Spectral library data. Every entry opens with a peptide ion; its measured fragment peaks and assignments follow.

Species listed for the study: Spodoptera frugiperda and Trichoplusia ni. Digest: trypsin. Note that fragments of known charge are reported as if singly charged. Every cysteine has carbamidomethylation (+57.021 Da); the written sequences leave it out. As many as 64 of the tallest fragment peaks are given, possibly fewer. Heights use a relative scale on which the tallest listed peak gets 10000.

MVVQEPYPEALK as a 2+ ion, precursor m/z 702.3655
#1 129.103|149 <y(1)-H2O+>
#2 136.076|107 <imm Y>
#3 147.113|256 <y(1)+>
#4 158.100|779
#5 171.149|154 <int(VV-CO)>
#6 199.144|128 <int(VV)>
#7 203.122|4666 <a(2)+>
#8 211.108|376
#9 227.103|390 <int(EP)>
#10 228.135|1715 <int(VQ)>
#11 230.114|263 <int(QE-CO)>
#12 231.116|4243 <b(2)+>
#13 233.130|246 <int(PY-CO)>
#14 240.098|144 <int(QE-H2O)>
#15 241.082|203
#16 258.109|931 <int(QE)>
#17 260.197|249 <y(2)+>
#18 261.124|304 <int(PY)>
#19 298.140|1122 <int(PEA)>
#20 327.203|216 <int(VVQ)>
#21 330.185|847 <b(3)+>
#22 331.235|588 <y(3)+>
#23 338.135|142
#24 340.150|179
#25 347.211|277
#26 357.177|1000 <int(VQE)>
#27 383.230|248
#28 389.148|129
#29 390.167|118 <int(EPY)>
#30 411.224|695 <int(PEAL)>
#31 429.240|202
#32 441.214|139 <b(4)-NH3+>
#33 443.197|116
#34 456.246|113 <int(VVQE)>
#35 458.244|329 <b(4)+>
#36 459.232|103
#37 461.205|150 <int(YPEA)>
#38 487.218|615 <int(EPYP)>
#39 530.263|159
#40 539.321|198 <y(5)-H2O+>
#41 557.330|5273 <y(5)+>
#42 558.255|488 <int(PYPEA)>
#43 587.287|429 <b(5)+>
#44 598.253|234
#45 643.349|288
#46 669.290|223
#47 671.341|675 <int(PYPEAL)>
#48 720.395|776 <y(6)+>
#49 727.293|101
#50 799.455|111
#51 800.386|202
#52 817.447|10000 <y(7)+>
#53 910.437|114
#54 928.479|2273 <y(8)-H2O+>
#55 946.489|2883 <y(8)+>
#56 1038.527|154
#57 1039.518|233
#58 1056.537|1197 <y(9)-H2O+>
#59 1057.523|2612 <y(9)-NH3+>
#60 1074.549|1975 <y(9)+>
#61 1138.578|340
#62 1173.616|3066 <y(10)+>
#63 1272.691|247 <y(11)+>
Confidence in the match: confident

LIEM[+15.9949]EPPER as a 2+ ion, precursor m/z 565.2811
#1 167.082|332
#2 175.120|587 <y(1)+>
#3 178.233|420
#4 195.076|391
#5 196.060|260
#6 199.181|6426 <a(2)+>
#7 213.087|270
#8 215.139|387 <int(IE-CO)>
#9 227.175|1943 <b(2)+>
#10 235.108|281
#11 243.134|413 <int(IE)>
#12 249.637|998 <y(4)++>
#13 259.075|1381 <int(EM[+15.9949]-H2O)>
#14 277.085|703 <int(EM[+15.9949])>
#15 324.120|394
#16 356.217|594 <b(3)+>
#17 387.675|147 <y(6)++>
#18 388.119|800 <int(EM[+15.9949]E-H2O)>
#19 390.171|259 <int(IEM[+15.9949])>
#20 401.215|991 <y(3)+>
#21 402.187|107
#22 406.127|382 <int(EM[+15.9949]E)>
#23 411.192|331
#24 443.191|136 <y(7)-H2O++>
#25 452.197|131 <y(7)++>
#26 477.238|142
#27 480.258|119 <y(4)-H2O+>
#28 481.244|418 <y(4)-NH3+>
#29 498.267|10000 <y(4)+>
#30 503.254|144 <b(4)+>
#31 519.203|126
#32 556.785|107
#33 604.306|139
#34 609.296|499 <y(5)-H2O+>
#35 627.309|2468 <y(5)+>
#36 710.349|1234 <y(6)-CH4SO+>
#37 753.350|297
#38 774.347|2717 <y(6)+>
#39 821.385|967
#40 839.389|5952 <y(7)-CH4SO+>
#41 885.376|1084 <y(7)-H2O+>
#42 903.389|8394 <y(7)+>
#43 952.469|337 <y(8)-CH4SO+>
#44 1016.467|1047 <y(8)+>
#45 1065.559|554
Confidence in the match: confident